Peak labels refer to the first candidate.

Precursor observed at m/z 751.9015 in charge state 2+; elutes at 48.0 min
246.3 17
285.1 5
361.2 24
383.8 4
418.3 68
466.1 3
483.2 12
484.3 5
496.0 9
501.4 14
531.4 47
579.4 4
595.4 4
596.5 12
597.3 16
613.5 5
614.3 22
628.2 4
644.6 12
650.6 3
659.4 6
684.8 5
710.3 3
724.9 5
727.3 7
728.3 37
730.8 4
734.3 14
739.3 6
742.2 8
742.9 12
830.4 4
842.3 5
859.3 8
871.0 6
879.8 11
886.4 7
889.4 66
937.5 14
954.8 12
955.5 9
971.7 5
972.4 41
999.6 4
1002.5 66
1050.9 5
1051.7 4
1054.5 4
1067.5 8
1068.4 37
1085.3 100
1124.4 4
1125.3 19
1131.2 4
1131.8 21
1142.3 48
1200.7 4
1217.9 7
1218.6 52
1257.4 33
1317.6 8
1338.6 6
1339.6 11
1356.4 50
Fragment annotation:
y2 +VK 246.3
y3 +D 361.2
y4 +G 418.3
y5 +I 531.4
y6 +I 644.6
y8 +MN 889.4
y9 +I 1002.5
y10 +E 1131.8
y11 +S 1218.6
y12 +V 1317.6
y12++ 659.4
b3 +ANV 285.1
b5 +SE 501.4
b6 +I 614.3
b8 +MN 859.3
b9 +I 972.4
b11 +IG 1142.3
b12 +D 1257.4
b13 +V 1356.4
y11-H2O 1200.7
b5-H2O 483.2
b6-H2O 596.5
b6-NH3 597.3
b7-H2O 727.3
b7-NH3 728.3
b8-NH3 842.3
b9-NH3 955.5
b10-H2O 1067.5
b13-H2O 1338.6
b13-NH3 1339.6
precursor-H2O++ 742.9
Best candidate: ANVSEIMNIIGDVK
Match confidence: confident
Modified residues: none; Precursor mass error: +4.9 ppm; Explained intensity: 69%; Backbone bonds with an ion: 11 of 13; Neutral mass: 1501.788 Da; Residues the ladder does not order: A1-N2, M7-N8

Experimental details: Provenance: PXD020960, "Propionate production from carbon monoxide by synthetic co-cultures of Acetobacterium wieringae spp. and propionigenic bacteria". Organisms in this study: Acetobacterium wieringae and Anaerotignum neopropionicum DSM 3847. Peptides were generated by digestion with trypsin. Precursors were fragmented using CID; instrument: LTQ Orbitrap. The fragment scans are low resolution (about ±0.5 m/z).